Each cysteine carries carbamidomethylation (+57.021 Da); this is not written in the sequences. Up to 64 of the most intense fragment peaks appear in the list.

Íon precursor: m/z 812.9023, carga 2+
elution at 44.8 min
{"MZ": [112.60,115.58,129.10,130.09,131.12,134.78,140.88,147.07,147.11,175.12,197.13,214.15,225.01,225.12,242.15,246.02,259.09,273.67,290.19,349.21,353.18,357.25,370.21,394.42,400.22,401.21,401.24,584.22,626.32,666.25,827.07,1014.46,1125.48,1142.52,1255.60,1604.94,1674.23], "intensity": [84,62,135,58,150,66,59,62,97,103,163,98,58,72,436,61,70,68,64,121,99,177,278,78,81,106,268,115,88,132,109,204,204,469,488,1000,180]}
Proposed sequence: LQQIQDCLNYTTK (confidence 99%)
PTMs: only the fixed ones | Chemical formula: C69H113N19O24S | Theoretical neutral mass: 1623.7927 Da | Matched intensity: 46% | Neutral mass: 1623.790 Da | Residues whose order the peaks leave open: L1-Q2, D6-L8, N9-Y10
Assignments:
* 147.11 = y1
* 349.21 = y3
* 626.32 = y5
* 1014.46 = y8
* 1142.52 = y9
* 1255.60 = y10
* 242.15 = b2
* 370.21 = b3
* 129.10 = y1-H2O
* 130.09 = y1-NH3
* 1125.48 = y9-NH3
* 225.12 = b2-NH3
* 353.18 = b3-NH3
* 214.15 = a2

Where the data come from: The sample derives from Schistosoma mansoni. enzyme=trypsin. Spectra from Q Exactive HF.